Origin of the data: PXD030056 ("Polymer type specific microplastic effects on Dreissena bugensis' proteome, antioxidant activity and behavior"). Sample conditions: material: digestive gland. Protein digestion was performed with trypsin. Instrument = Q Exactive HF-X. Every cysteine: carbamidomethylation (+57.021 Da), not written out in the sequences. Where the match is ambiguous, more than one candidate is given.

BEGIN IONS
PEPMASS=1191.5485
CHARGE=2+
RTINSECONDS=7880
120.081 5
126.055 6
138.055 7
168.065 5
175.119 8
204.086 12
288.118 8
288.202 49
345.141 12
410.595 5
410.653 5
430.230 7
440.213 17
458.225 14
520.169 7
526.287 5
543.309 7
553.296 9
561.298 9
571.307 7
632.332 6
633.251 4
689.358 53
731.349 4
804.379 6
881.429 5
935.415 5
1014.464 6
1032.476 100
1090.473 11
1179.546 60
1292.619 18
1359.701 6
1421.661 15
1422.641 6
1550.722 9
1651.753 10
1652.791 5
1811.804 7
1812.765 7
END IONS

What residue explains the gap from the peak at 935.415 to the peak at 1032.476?
A difference of 97.061 is observed; it matches proline (P), residue mass 97.053.

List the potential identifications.
LGSEALCTEEIFPMDGAGTDLR (prob. 0.99)

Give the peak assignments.
imm. F = 120.081; y1 = 175.119; SEA internal = 288.118; y2 = 288.202; GSEA internal = 345.141; a5 = 430.230; b5-18 = 440.213; b5 = 458.225; CTEE internal = 520.169; a6 = 543.309; b6-18 = 553.296; y5 = 561.298; b6 = 571.307; y6 = 632.332; y7 = 689.358; b7 = 731.349; y8 = 804.379; y9 = 935.415; y10-18 = 1014.464; y10 = 1032.476; b10 = 1090.473; y11 = 1179.546; y12 = 1292.619; y13 = 1421.661; y14 = 1550.722; y15 = 1651.753; y16 = 1811.804

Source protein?
NADH-ubiquinone oxidoreductase 75 kDa subunit, mitochondrial (DPMN_161257, A0A9D4IPI0, Dreissena polymorpha), residues 365 to 386; the same sequence is also encoded elsewhere (other genes: 1).

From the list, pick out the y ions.
y1, y2, y5, y6, y7, y8, y9, y10, y11, y12, y13, y14, y15 and y16.

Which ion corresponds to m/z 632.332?
m/z: 632.332 | Ion: y6 | Description: the last 6 residues (AGTDLR), charge 1+

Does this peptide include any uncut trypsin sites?
It has none.